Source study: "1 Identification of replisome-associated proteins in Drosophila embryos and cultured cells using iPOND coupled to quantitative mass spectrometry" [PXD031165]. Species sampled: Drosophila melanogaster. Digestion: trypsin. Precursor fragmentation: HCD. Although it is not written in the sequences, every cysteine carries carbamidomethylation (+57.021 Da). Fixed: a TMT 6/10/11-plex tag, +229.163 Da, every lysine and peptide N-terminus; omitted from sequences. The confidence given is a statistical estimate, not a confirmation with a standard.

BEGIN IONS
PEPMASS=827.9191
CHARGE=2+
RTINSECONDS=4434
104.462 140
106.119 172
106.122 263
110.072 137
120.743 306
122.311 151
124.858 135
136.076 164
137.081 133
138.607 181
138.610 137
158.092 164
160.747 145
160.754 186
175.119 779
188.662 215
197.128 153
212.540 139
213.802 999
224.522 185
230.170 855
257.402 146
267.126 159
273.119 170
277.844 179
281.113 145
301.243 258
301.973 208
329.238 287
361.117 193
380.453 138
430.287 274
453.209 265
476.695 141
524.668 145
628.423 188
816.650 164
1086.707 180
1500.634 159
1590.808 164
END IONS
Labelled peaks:
mz,ion
175.119,y(1) +R
453.209,y(3) +YD
329.238,b(1) +V
430.287,b(2) +T
628.423,b(4) +VV
158.092,y(1)-NH3
273.119,y(2)-NH3
301.243,a(1)
361.117,CEA internal
136.076,imm Y
230.170,intact tag
Proposed sequence: VTVVCEAVDYDR (fairly high)
Mods: only the fixed ones | Monoisotopic mass: 1653.8235 Da | Intensity explained: 39% | Cleavages seen: 5 of 11 | Protein: Bifunctional purine biosynthesis protein ATIC (BEST:GH11240, Q9VC18) | Measured neutral mass: 1653.824 Da